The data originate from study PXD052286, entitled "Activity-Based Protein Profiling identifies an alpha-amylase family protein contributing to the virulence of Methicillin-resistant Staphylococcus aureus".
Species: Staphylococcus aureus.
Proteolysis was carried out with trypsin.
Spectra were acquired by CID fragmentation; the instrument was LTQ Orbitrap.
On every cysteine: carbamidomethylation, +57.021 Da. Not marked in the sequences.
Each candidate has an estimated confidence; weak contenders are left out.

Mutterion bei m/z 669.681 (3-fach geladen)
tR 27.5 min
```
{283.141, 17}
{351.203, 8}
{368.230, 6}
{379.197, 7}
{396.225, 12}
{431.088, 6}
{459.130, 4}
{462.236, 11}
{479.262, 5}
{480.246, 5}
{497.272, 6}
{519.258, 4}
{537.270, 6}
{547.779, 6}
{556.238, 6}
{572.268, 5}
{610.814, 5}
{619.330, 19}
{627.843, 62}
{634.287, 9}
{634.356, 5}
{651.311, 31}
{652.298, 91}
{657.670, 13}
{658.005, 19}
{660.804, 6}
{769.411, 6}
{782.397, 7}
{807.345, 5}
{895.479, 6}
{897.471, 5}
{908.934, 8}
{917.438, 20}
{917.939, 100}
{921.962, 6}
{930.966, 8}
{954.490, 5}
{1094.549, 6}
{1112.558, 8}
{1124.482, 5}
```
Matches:
- FHNGINVIGTGQTYTSGIK: 90%
Formula: C89H139N25O28
Theoretical neutral mass: 2006.0221 Da
Share of listed intensity explained: 12%
Cleavages seen: 6 of 18
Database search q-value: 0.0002
Protein: Cell division protein FtsA (ftsA, P63764)
Protein positions: 24-42
Order not fixed by the main ion series: F1-V7, G9-T10, T13-I18
Fragment assignments: y7 at 769.411, y8 +Q at 897.471, y9 +G at 954.490, y11 +GT at 1112.558, b7 at 782.397, b8 +I at 895.479, b18²⁺ at 930.966, y11-H2O at 1094.549, y11-H2O²⁺ at 547.779, b12-H2O²⁺ at 610.814, b18-H2O²⁺ at 921.962